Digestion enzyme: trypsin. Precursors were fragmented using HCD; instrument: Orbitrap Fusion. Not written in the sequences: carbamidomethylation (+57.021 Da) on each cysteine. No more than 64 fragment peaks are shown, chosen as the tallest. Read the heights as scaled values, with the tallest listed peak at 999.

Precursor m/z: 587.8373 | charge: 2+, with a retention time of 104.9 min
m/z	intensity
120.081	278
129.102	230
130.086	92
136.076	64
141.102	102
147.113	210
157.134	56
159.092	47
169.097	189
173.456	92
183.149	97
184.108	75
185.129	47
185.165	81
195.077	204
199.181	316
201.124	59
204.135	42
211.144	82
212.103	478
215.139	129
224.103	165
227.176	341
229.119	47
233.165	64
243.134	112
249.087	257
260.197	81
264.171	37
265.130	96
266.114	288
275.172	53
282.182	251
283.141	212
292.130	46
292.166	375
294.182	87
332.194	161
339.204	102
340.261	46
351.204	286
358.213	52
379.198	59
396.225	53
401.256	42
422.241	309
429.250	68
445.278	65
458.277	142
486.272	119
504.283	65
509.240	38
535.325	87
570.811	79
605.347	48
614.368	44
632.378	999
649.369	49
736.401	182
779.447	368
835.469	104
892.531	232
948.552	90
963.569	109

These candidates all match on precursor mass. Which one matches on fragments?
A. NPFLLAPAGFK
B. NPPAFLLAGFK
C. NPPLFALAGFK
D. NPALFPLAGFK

Candidate D.

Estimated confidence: 99%
Peak labels:
147.113 y1
294.182 y2
351.204 y3
422.241 y4
535.325 y5
632.378 y6
779.447 y7
892.531 y8
963.569 y9
212.103 b2
283.141 b3
396.225 b4
129.102 y1-H2O
130.086 y1-NH3
195.077 b2-NH3
265.130 b3-H2O
266.114 b3-NH3
379.198 b4-NH3
736.401 b7-NH3
184.108 a2
141.102 internal PA-CO
157.134 internal AL-CO
169.097 internal PA
183.149 internal PL-CO
185.129 internal AL
211.144 internal PL
282.182 internal PAL
339.204 internal PLAG
358.213 internal LFP
429.250 internal PALF
486.272 internal PLAGF
120.081 imm. F